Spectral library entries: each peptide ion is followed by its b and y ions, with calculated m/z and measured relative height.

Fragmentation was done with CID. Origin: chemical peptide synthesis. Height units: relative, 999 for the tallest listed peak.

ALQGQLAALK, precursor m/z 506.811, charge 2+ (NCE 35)
147.1128: 25 = y_1
185.1284: 125 = b_2
258.1812: 1 = y_5++
260.1969: 71 = y_2
313.1870: 151 = b_3
322.2105: 3 = y_6++
331.2340: 228 = y_3
370.2085: 27 = b_4
402.2711: 136 = y_4
414.7505: 999 = y_8++
471.2926: 61 = y_9++
498.2671: 229 = b_5
515.3552: 64 = y_5
611.3511: 72 = b_6
643.4138: 61 = y_6
682.3882: 187 = b_7
700.4352: 698 = y_7
753.4254: 79 = b_8
828.4938: 438 = y_8
866.5094: 194 = b_9
941.5778: 1 = y_9

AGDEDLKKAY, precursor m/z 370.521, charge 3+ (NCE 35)
129.0659: 36 = b_2
182.0812: 11 = y_1
191.1103: 1 = y_3++
244.0928: 18 = b_3
253.1183: 5 = y_2
255.1577: 4 = y_4++
311.6998: 424 = y_5++
365.1743: 36 = b_7++
369.2133: 1 = y_6++
381.2133: 5 = y_3
429.2218: 6 = b_8++
433.7346: 57 = y_7++
464.7404: 5 = b_9++
488.1623: 95 = b_5
491.2480: 367 = y_8++
509.3082: 6 = y_4
519.7587: 999 = y_9++
601.2464: 1 = b_6
622.3923: 2 = y_5
729.3414: 1 = b_7
737.4192: 2 = y_6

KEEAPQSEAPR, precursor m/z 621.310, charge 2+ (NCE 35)
175.1190: 6 = y_1
258.1448: 59 = b_2
272.1717: 47 = y_2
278.1423: 1 = b_5++
280.1454: 1 = y_5++
342.1716: 4 = b_6++
343.2088: 166 = y_3
344.1747: 25 = y_6++
387.1874: 32 = b_3
392.7010: 48 = y_7++
428.2196: 13 = y_8++
458.2245: 148 = b_4
472.2514: 29 = y_4
485.7274: 1 = b_9++
492.7409: 1 = y_9++
555.2773: 9 = b_5
557.2622: 4 = y_10++
559.2834: 78 = y_5
683.3359: 18 = b_6
687.3420: 42 = y_6
770.3679: 15 = b_7
784.3948: 999 = y_7
855.4319: 298 = y_8
899.4105: 129 = b_8
970.4476: 65 = b_9
984.4745: 388 = y_9
1067.5004: 8 = b_10
1113.5171: 393 = y_10

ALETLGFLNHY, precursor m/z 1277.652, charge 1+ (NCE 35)
415.2187: 15 = b_4
433.1830: 95 = y_3
528.3028: 30 = b_5
546.2671: 127 = y_4
585.3243: 73 = b_6
693.3355: 104 = y_5
732.3926: 159 = b_7
750.3569: 354 = y_6
845.4767: 119 = b_8
863.4410: 160 = y_7
959.5197: 78 = b_9
964.4887: 344 = y_8
1093.5312: 125 = y_9
1096.5786: 999 = b_10
1206.6154: 21 = y_10

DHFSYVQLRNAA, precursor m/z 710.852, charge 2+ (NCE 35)
253.0931: 413 = b_2
275.1350: 17 = y_3
375.1663: 1 = b_6++
386.2272: 2 = y_7++
400.1616: 475 = b_3
431.2361: 338 = y_4
439.1956: 3 = b_7++
467.7589: 7 = y_8++
487.1936: 126 = b_4
495.7376: 4 = b_8++
511.2749: 4 = y_9++
544.3202: 325 = y_5
573.7881: 149 = b_9++
584.8091: 14 = y_10++
630.8096: 447 = b_10++
650.2569: 138 = b_5
653.3386: 355 = y_11++
666.3282: 751 = b_11++
672.3787: 608 = y_6
749.3253: 331 = b_6
771.4471: 557 = y_7
877.3839: 203 = b_7
934.5105: 410 = y_8
990.4680: 272 = b_8
1021.5425: 999 = y_9
1146.5691: 115 = b_9
1168.6110: 859 = y_10
1260.6119: 4 = b_10

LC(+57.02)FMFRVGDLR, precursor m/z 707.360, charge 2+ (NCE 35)
274.1220: 8 = b_2
280.1635: 1 = y_5++
288.2030: 568 = y_2
358.2141: 1 = y_6++
403.2299: 3 = y_3
421.1904: 7 = b_3
428.2039: 3 = b_6++
431.7483: 3 = y_7++
460.2514: 6 = y_4
497.2686: 4 = y_8++
506.2488: 5 = b_8++
552.2309: 6 = b_4
559.3198: 18 = y_5
563.7623: 10 = b_9++
570.8028: 12 = y_9++
620.3043: 8 = b_10++
650.8181: 12 = y_10++
699.2993: 115 = b_5
715.4210: 4 = y_6
855.4004: 14 = b_6
862.4894: 7 = y_7
954.4688: 8 = b_7
993.5298: 2 = y_8
1011.4903: 4 = b_8
1126.5172: 999 = b_9
1140.5983: 2 = y_9
1239.6013: 19 = b_10

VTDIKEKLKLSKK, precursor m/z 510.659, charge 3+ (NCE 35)
147.1128: 21 = y_1
201.1234: 73 = b_2
238.1656: 3 = y_4++
275.2078: 7 = y_2
279.1683: 1 = b_5++
302.2130: 7 = y_5++
316.1503: 43 = b_3
343.6896: 31 = b_6++
358.7551: 33 = y_6++
362.2398: 21 = y_3
422.8026: 75 = y_7++
429.2344: 56 = b_4
464.2791: 34 = b_8++
475.3239: 195 = y_4
487.3239: 80 = y_8++
528.3266: 101 = b_9++
551.3713: 112 = y_9++
557.3293: 9 = b_5
584.8687: 38 = b_10++
603.4188: 49 = y_5
607.9134: 142 = y_10++
628.3846: 43 = b_11++
665.4268: 500 = y_11++
686.3719: 38 = b_6
692.4321: 999 = b_12++
715.9507: 582 = y_12++
716.5029: 582 = y_6
814.4669: 23 = b_7
844.5978: 18 = y_7
927.5510: 24 = b_8
973.6404: 13 = y_8
1055.6459: 16 = b_9
1168.7300: 7 = b_10
1255.7620: 3 = b_11

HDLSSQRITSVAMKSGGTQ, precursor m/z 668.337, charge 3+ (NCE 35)
227.1082: 1 = b_4++
248.1241: 10 = y_2
253.0931: 168 = b_2
289.1506: 1 = y_6++
305.1456: 3 = y_3
334.6536: 1 = b_6++
362.1670: 6 = y_4
366.1772: 36 = b_3
412.7041: 87 = b_7++
439.7237: 1 = y_9++
449.1991: 39 = y_5
453.2092: 19 = b_4
469.2462: 53 = b_8++
483.2397: 2 = y_10++
519.7700: 116 = b_9++
533.7635: 5 = y_11++
540.2413: 12 = b_5
563.2860: 79 = b_10++
577.2940: 58 = y_6
612.8202: 160 = b_11++
648.3387: 263 = b_12++
708.3345: 106 = y_7
713.8590: 159 = b_13++
732.3854: 26 = y_14++
775.9014: 119 = y_15++
777.9065: 46 = b_14++
779.3716: 164 = y_8
819.4174: 430 = y_16++
821.4225: 58 = b_15++
824.4009: 13 = b_7
849.9332: 39 = b_16++
875.9595: 999 = y_17++
878.4400: 129 = y_9
878.4440: 129 = b_17++
928.9678: 190 = b_18++
933.4729: 838 = y_18++
937.4850: 16 = b_8
965.4720: 72 = y_10
1038.5327: 10 = b_9
1066.5198: 30 = y_11
1125.5647: 6 = b_10
1179.6038: 10 = y_12
1224.6332: 17 = b_11
1295.6703: 17 = b_12
1335.7050: 2 = y_13
1426.7107: 11 = b_13

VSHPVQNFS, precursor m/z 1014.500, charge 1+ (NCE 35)
324.1666: 46 = b_3
421.2194: 8 = b_4
495.2198: 83 = y_4
520.2878: 184 = b_5
594.2882: 24 = y_5
648.3464: 239 = b_6
691.3409: 999 = y_6
762.3893: 312 = b_7
828.3999: 345 = y_7
909.4577: 625 = b_8
915.4319: 29 = y_8

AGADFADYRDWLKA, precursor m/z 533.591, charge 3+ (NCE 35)
166.1206: 1 = y_3++
200.1030: 32 = b_3
218.1499: 9 = y_2
259.1603: 2 = y_4++
315.1299: 61 = b_4
331.2340: 6 = y_3
462.1983: 63 = b_5
476.2560: 410 = y_7++
484.2170: 29 = b_9++
517.3133: 157 = y_4
533.7695: 1 = y_8++
569.2880: 177 = y_9++
632.3402: 11 = y_5
634.7702: 10 = b_11++
642.8222: 303 = y_10++
648.2624: 103 = b_7
691.3122: 40 = b_12++
700.3357: 781 = y_11++
735.8542: 999 = y_12++
755.3597: 66 = b_13++
764.3650: 686 = y_13++
788.4413: 19 = y_6
811.3257: 3 = b_8
951.5047: 7 = y_7
967.4268: 2 = b_9
1066.5316: 2 = y_8
1082.4537: 1 = b_10
1137.5687: 1 = y_9
1268.5331: 1 = b_11
1381.6172: 1 = b_12